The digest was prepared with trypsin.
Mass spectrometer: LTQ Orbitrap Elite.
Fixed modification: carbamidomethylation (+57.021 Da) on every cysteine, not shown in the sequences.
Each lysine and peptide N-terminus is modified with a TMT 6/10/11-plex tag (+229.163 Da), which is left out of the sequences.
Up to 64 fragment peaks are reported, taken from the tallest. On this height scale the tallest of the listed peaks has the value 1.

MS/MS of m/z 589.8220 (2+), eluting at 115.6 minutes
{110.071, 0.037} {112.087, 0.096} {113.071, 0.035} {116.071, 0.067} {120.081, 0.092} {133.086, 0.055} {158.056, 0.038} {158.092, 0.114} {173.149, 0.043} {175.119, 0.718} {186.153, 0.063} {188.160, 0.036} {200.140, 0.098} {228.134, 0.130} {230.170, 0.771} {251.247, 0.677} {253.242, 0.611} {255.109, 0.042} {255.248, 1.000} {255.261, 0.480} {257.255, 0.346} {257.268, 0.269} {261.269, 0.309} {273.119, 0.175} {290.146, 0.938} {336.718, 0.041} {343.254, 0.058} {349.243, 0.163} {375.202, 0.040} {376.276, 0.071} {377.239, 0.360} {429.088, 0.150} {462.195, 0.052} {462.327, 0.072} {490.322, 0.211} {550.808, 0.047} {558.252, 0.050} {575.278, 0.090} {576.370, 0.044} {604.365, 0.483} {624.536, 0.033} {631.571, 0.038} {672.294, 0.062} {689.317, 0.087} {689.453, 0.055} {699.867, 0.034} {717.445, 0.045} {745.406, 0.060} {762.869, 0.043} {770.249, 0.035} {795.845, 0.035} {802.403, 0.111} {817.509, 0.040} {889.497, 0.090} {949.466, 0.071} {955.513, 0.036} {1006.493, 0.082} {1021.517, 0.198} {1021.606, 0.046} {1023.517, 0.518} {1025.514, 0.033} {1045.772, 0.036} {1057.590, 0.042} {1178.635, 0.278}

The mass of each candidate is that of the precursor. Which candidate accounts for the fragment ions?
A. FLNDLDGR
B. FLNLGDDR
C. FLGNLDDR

FLNLGDDR (B). The b and y ion matches total 7 for A, 11 for B and 7 for C.

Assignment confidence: confident, 99%
Assigned peaks: 290.146 = y2, 230.170 = whole tag, 175.119 = y1, 604.365 = b3, 377.239 = b1, 1178.635 = parent, 490.322 = b2, 273.119 = y2-17, 349.243 = a1, 158.092 = y1-17, 802.403 = y7, 112.087 = imm. R-17, 120.081 = imm. F, 889.497 = b6, 575.278 = y5, 689.317 = y6, 462.327 = a2, 672.294 = y6-17, 689.453 = a4, 462.195 = y4, 558.252 = y5-17, 717.445 = b4, 576.370 = a3